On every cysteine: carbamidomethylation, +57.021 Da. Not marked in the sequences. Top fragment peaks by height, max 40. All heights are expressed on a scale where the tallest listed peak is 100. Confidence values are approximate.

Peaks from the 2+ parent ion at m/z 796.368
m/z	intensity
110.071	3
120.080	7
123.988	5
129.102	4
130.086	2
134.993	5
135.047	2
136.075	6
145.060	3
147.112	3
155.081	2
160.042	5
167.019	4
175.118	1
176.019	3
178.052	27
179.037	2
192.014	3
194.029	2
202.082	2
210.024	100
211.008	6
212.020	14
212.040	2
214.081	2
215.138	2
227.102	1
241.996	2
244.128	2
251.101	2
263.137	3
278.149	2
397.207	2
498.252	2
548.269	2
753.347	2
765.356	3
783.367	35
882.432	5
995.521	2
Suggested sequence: GSSDSYLVPGMTYSK
Confidence: confident, 99%
PTMs: none | Molecular formula: C69H106N16O25S | Explained intensity: 24% | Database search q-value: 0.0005 | Protein match: Corneodesmosin (CDSN, Q15517) | Residues: 301-315 | Taxon: Homo sapiens
Fragment matches: 129.102 = y1-H2O+; 130.086 = y1-NH3+; 136.075 = imm Y; 145.060 = b2+; 147.112 = y1+; 214.081 = b3-H2O+; 397.207 = y3+; 498.252 = y4+; 765.356 = y7-H2O+; 783.367 = y7+; 882.432 = y8+; 995.521 = y9+

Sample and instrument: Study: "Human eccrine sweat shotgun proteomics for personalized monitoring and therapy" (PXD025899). The biological source of the sample is Homo sapiens. Experimental condition: material: eccrine sweat; clinical group: healthy. Proteolysis: trypsin. MS instrument: Q Exactive Plus. Where isotope peaks gave a fragment's charge, it was converted to its singly charged m/z.